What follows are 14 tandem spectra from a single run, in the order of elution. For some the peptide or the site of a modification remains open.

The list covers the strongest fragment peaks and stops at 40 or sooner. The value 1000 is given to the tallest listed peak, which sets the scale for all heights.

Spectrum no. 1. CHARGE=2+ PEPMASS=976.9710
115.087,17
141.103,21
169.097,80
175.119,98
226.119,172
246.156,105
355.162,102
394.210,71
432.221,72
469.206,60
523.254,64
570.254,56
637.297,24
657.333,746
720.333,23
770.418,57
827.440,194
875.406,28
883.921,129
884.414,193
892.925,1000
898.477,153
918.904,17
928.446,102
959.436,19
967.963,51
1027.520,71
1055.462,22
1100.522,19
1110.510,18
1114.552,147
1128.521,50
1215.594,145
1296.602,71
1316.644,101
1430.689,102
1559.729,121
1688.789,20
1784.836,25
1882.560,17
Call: PAPQENTTSEAGLPQGEAR [secure, 99%]
What each peak is:
175.12: y1
246.16: y2
432.22: y4
657.33: y6
770.42: y7
827.44: y8
898.48: y9
1027.52: y10
1114.55: y11
1215.59: y12
1316.64: y13
1430.69: y14
1559.73: y15
1784.84: y17
892.93: y17^2
928.45: y18^2
169.10: b2
394.21: b4
523.25: b5
637.30: b6
1055.46: b10
1296.60: b13
883.92: y17-H2O^2
884.41: y17-NH3^2
720.33: b7-H2O
141.10: a2
967.96: precursor-H2O^2
226.12: int(PQ)
355.16: int(PQE)
469.21: int(PQEN)
570.25: int(PQENT)

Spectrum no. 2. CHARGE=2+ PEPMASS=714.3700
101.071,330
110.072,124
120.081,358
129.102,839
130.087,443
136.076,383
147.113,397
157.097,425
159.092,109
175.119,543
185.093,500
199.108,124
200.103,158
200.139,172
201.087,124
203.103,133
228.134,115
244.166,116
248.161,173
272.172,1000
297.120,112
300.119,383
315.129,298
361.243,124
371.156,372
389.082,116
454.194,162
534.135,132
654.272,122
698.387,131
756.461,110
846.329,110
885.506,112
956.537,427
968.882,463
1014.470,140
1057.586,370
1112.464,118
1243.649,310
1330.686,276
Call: PSDATAEQGPILTK [secure, 99%]
What each peak is:
147.11: y1
248.16: y2
361.24: y3
756.46: y7
885.51: y8
956.54: y9
1057.59: y10
1243.65: y12
1330.69: y13
185.09: b2
300.12: b3
371.16: b4
129.10: y1-H2O
130.09: y1-NH3
454.19: b5-H2O
654.27: b7-H2O
157.10: a2
201.09: int(AE)
297.12: int(EQG-H2O)
315.13: int(EQG)
101.07: imm Q

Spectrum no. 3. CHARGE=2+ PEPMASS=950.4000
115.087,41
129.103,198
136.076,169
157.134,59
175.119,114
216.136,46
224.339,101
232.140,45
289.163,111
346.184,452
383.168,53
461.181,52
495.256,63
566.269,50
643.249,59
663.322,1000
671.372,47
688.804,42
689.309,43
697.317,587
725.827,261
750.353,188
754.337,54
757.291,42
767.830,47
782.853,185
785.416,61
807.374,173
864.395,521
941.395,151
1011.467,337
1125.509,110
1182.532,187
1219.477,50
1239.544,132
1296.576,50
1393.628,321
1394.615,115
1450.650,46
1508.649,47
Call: N[Deamidated]GYGGGPGGGNFGGSPGYGGGR [secure, 98%]
What each peak is:
175.12: y1
232.14: y2
289.16: y3
346.18: y4
566.27: y6
663.32: y7
750.35: y8
807.37: y9
864.40: y10
1011.47: y11
1125.51: y12
1182.53: y13
1239.54: y14
1296.58: y15
1393.63: y16
697.32: y16^2
1450.65: y17
725.83: y17^2
754.34: y18^2
782.85: y19^2
688.80: y16-NH3^2
643.25: b8-H2O
757.29: b10-H2O
1219.48: b15-H2O
941.40: precursor-H2O^2
383.17: int(PGGGN)
136.08: imm Y
689.31: y16-NH3^2+i

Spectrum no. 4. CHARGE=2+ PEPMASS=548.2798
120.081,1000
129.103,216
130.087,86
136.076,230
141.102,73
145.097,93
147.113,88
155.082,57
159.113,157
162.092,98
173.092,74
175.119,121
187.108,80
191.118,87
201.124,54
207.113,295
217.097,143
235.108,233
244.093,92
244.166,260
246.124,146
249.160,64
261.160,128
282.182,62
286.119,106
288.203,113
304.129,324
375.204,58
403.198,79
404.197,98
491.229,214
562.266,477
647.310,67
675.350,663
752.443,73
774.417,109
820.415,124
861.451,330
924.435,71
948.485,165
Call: FSSVLASC[Carbamidomethyl]PK [secure, 99%]
What each peak is:
147.11: y1
244.17: y2
404.20: y3
491.23: y4
562.27: y5
675.35: y6
774.42: y7
861.45: y8
948.49: y9
235.11: b2
129.10: y1-H2O
130.09: y1-NH3
217.10: b2-H2O
304.13: b3-H2O
403.20: b4-H2O
207.11: a2
159.11: int(SV-CO)
187.11: int(SV)
120.08: imm F

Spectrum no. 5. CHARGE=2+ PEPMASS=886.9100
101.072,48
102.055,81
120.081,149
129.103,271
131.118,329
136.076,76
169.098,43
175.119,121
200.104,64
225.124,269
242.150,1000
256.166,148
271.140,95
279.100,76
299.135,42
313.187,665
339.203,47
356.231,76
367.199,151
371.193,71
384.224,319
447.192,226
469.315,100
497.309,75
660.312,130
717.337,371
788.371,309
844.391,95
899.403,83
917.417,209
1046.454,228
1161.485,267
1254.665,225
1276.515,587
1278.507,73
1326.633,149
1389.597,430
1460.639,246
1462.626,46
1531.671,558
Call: LQAALDDEEAGGRPAME [secure, 99%]
What each peak is:
279.10: y2
447.19: y4
660.31: y6
717.34: y7
788.37: y8
917.42: y9
1046.45: y10
1161.49: y11
1276.52: y12
1389.60: y13
1460.64: y14
1531.67: y15
242.15: b2
313.19: b3
384.22: b4
497.31: b5
1326.63: b13
899.40: y9-H2O
225.12: b2-NH3
367.20: b4-NH3
356.23: a4
469.32: a5
169.10: int(PA)
200.10: int(QA)
256.17: int(AAL)
271.14: int(QAA)
371.19: int(AALD)
101.07: imm Q
102.06: imm E

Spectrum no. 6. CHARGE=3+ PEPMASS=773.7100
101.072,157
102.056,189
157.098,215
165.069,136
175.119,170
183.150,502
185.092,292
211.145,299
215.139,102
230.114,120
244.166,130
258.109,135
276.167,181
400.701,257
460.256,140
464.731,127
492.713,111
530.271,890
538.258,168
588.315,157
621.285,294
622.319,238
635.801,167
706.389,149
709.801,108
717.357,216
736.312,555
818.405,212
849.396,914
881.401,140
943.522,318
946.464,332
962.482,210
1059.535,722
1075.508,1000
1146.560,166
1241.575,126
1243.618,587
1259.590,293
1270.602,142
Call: PPPPAQETQEPSPILDSEETR as its M+1 isotope [probable, 90%]
What each peak is:
175.12: y1
276.17: y2
621.29: y5
736.31: y6
849.40: y7
962.48: y8
1059.54: y9
530.27: y9^2
1146.56: y10
1243.62: y11
622.32: y11^2
460.26: b5
588.32: b6
717.36: b7
818.41: b8
946.46: b9
1075.51: b10
1259.59: b12
1241.58: b12-H2O
157.10: int(PS-CO)
183.15: int(PI-CO)
185.09: int(PS)
211.15: int(PI)
230.11: int(TQ)
258.11: int(QE)
101.07: imm Q
102.06: imm E

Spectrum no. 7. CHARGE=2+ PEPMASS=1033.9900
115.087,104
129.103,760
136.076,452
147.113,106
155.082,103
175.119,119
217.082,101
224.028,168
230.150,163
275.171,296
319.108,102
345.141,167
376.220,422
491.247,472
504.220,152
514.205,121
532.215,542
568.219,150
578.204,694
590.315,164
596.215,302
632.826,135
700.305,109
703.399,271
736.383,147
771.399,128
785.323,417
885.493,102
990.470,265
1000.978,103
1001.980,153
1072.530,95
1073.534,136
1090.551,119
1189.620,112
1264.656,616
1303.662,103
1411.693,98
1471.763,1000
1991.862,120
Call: GGYGGGM[Oxidation]PANVQMQLVDTKAG [probable, 90%]
What each peak is:
275.17: y3
376.22: y4
491.25: y5
590.32: y6
703.40: y7
1090.55: y10
1189.62: y11
1303.66: y12
1471.76: y14
736.38: y14^2
596.22: b7
1073.53: y10-NH3
532.22: b7-CH4SO
578.20: b7-H2O
700.31: b9-CH4SO
568.22: a7
217.08: int(DT)
230.15: int(TK)
319.11: int(GGGM[Oxidation])
136.08: imm Y

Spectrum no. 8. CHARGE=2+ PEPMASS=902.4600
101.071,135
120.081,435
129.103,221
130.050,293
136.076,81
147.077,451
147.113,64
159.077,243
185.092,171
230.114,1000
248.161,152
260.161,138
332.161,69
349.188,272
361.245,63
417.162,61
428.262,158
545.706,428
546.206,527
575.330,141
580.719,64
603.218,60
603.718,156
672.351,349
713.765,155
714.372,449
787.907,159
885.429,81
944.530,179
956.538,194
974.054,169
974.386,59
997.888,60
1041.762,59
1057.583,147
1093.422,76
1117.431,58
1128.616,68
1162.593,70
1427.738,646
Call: SAAFPSDATAEQGPILTK [secure, 99%]
What each peak is:
147.11: y1
248.16: y2
361.25: y3
956.54: y9
1057.58: y10
1128.62: y11
1427.74: y14
714.37: y14^2
787.91: y15^2
159.08: b2
230.11: b3
129.10: y1-H2O
185.09: int(PS)
332.16: int(FPS)
101.07: imm Q
120.08: imm F

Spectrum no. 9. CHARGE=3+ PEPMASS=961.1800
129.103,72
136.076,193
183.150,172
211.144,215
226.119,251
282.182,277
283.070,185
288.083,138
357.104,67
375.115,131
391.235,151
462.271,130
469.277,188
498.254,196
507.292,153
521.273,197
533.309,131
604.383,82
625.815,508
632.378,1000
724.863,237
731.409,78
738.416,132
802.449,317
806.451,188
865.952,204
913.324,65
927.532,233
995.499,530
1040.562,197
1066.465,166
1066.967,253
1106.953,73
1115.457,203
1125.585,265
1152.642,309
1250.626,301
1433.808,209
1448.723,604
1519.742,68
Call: PPPVAAVPPTPQPLAPTPSAPC[Carbamidomethyl]PATPAGPK [probable, 90%]
What each peak is:
469.28: y5
738.42: y8
995.50: y10
498.25: y10^2
1250.63: y13
625.82: y13^2
1448.72: y15
724.86: y15^2
1125.59: y23^2
391.24: b4
462.27: b5
533.31: b6
632.38: b7
927.53: b10
1152.64: b12
1433.81: b15
129.10: y1-H2O
604.38: a7
183.15: int(PL-CO)
211.14: int(PL)
226.12: int(PQ)
282.18: int(PLA)
507.29: int(PQPLA)
521.27: int(PPTPQ)

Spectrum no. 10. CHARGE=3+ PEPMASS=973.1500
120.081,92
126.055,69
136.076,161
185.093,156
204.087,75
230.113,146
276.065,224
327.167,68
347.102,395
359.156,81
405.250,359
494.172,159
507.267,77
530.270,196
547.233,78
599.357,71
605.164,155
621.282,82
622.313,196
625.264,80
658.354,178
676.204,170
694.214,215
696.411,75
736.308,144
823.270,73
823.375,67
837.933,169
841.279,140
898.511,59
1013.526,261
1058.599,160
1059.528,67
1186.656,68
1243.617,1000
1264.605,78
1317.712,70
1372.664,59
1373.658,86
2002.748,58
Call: PPPLPPPPPPAQETQ[Deamidated]EPSPILDSEETR [favoured, 75%] / PPPLPPPPPPAQETQEPSPILDSEETR as its M+1 isotope [outside chance, 15%]
A deamidated peptide is hard to tell from a heavier isotope of the unmodified one.
What each peak is, taking the likeliest candidate:
621.28: y5
736.31: y6
1059.53: y9
530.27: y9^2
1243.62: y11
622.31: y11^2
1372.66: y12
405.25: b4
599.36: b6
696.41: b7
1058.60: b11
1186.66: b12
185.09: int(PS)
359.16: int(QET)
1373.66: y12+i

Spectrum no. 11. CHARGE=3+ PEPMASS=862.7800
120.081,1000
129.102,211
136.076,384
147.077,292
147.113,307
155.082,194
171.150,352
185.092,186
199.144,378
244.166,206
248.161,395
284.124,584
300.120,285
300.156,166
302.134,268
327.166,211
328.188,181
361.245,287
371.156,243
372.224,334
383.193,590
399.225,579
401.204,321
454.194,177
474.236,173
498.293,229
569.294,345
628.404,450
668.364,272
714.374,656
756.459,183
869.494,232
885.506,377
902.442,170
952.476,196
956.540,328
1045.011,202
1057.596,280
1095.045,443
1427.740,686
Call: VVEAVSTPSAAFPSDATAEQGPILTK [secure, 99%]
What each peak is:
147.11: y1
248.16: y2
361.25: y3
628.40: y6
756.46: y7
885.51: y8
956.54: y9
1057.60: y10
1427.74: y14
714.37: y14^2
199.14: b2
328.19: b3
399.23: b4
498.29: b5
129.10: y1-H2O
668.36: b7-H2O
171.15: a2
155.08: int(GP)
185.09: int(PS)
284.12: int(TAE-H2O)
300.12: int(PSD)
300.16: int(VEA)
302.13: int(TAE)
327.17: int(PSAA)
371.16: int(PSDA)
474.24: int(PSAAF)
120.08: imm F

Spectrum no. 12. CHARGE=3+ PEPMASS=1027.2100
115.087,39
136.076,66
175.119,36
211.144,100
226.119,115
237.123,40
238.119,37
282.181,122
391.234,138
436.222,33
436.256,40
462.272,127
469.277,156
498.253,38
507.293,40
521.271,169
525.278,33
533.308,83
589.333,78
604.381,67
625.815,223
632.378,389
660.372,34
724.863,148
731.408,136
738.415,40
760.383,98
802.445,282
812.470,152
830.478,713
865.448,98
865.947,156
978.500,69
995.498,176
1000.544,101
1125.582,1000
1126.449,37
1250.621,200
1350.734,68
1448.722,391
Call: PTPPPVAAVPPTPQPLAPTPSAPC[Carbamidomethyl]PATPAGPK [probable, 90%]
What each peak is:
469.28: y5
738.42: y8
995.50: y10
498.25: y10^2
1250.62: y13
625.82: y13^2
1448.72: y15
724.86: y15^2
760.38: y16^2
865.45: y18^2
1125.58: y23^2
589.33: b6
660.37: b7
731.41: b8
830.48: b9
1350.73: b14
812.47: b9-H2O
632.38: a7
211.14: int(PL)
226.12: int(PQ)
282.18: int(PLA)
391.23: int(PPPV)
436.26: int(PQPL)
462.27: int(PPPVA)
507.29: int(PQPLA)
521.27: int(PPTPQ)
533.31: int(PPPVAA)
865.95: y18^2+i

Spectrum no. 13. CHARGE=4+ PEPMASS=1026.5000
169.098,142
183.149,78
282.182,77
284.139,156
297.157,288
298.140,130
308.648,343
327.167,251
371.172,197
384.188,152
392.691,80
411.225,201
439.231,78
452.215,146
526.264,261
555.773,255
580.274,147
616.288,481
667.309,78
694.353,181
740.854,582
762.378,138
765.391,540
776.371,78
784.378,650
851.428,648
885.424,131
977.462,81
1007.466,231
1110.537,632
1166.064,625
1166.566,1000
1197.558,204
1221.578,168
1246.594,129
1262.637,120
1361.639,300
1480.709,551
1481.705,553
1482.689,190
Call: AAPAQSPAAPDPEASPLAEPPQEQSLAPWSPQTPAPPC[Carbamidomethyl]SR as its M+1 isotope [probable, 90%]
What each peak is:
616.29: y5
308.65: y5^2
784.38: y7
392.69: y7^2
885.42: y8
1110.54: y10
555.77: y10^2
1480.71: y13
740.85: y13^2
776.37: y14^2
1166.06: y21^2
439.23: b5
526.26: b6
694.35: b8
765.39: b9
977.46: b11
1361.64: b15
1221.58: y22-H2O^2
169.10: int(AP)
282.18: int(PLA)
284.14: int(PW)
297.16: int(PAQ)
298.14: int(PEA)
327.17: int(PQT)
371.17: int(PWS)
384.19: int(PAQS)
411.23: int(PLAE)
452.22: int(EPPQ)
580.27: int(PPQEQ)
667.31: int(PPQEQS)
1166.57: y21^2+i
1481.71: y13+i

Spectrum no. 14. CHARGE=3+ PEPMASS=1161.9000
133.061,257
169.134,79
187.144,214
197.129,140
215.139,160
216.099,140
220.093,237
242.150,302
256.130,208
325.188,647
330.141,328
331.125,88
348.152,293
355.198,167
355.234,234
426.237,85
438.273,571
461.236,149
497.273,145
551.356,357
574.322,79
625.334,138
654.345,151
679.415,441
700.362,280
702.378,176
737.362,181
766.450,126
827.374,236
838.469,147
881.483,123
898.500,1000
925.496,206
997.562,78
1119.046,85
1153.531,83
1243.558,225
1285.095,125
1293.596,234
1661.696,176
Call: TLENPVLASPPKEDEDGASEENYVPVQLLQSN as its M+1 isotope [probable, 85%]
What each peak is:
133.06: y1
220.09: y2
348.15: y3
461.24: y4
574.32: y5
702.38: y6
898.50: y8
997.56: y9
215.14: b2
654.35: b6
838.47: b8
925.50: b9
1243.56: b23^2
330.14: y3-H2O
331.13: y3-NH3
881.48: y8-NH3
197.13: b2-H2O
1153.53: b22-NH3^2
187.14: a2
216.10: int(QS)
242.15: int(QL)
256.13: int(ASP)
325.19: int(PVQ)
355.20: int(PKE)
355.23: int(QLL)
438.27: int(PVQL)
551.36: int(PVQLL)
679.42: int(PVQLLQ)

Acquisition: The sample material stems from Homo sapiens. Experimental condition: strain: K562; material: nuclear fraction; extract: total protein; method: nanoLC-MS/MS Q Exactive Plus, data-dependent. The experiment used HCD for fragmentation.